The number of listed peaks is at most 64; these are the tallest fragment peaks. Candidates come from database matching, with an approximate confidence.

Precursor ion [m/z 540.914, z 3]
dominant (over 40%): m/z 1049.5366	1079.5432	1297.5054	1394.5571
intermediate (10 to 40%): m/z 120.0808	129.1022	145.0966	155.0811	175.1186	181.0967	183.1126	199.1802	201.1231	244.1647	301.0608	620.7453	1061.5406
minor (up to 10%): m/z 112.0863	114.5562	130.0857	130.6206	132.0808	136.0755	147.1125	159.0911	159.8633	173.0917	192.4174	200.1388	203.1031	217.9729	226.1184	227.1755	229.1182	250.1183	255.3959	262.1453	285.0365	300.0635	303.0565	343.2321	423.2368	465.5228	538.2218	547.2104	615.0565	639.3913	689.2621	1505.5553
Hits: {"IIPGFMC[Carbamidomethyl]QGGDFTR, carrying a sodium ion in place of a proton (+21.982 Da) at an undetermined site": "35%", "none of these": "65%"}
Identified fragments: y12 at 1394.5571, y11 at 1297.5054, a2 at 199.1802, Imm-F at 120.0808, y10++ at 620.7453, y1 at 175.1186, y12+++ at 465.5228, y3 at 423.2368, y9++ at 547.2104, b2 at 227.1755, Imm-R-NH3 at 112.0863, y12-NH3++ at 689.2621

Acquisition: Taxonomy: Homo sapiens. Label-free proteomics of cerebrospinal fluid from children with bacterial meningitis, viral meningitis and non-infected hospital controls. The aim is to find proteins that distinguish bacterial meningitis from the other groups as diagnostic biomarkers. Sample details: material: cerebrospinal fluid. Enzyme used for proteolysis: trypsin. Instrument for these spectra: Q Exactive. Fragments with a clear isotope pattern were recalculated as singly charged ions.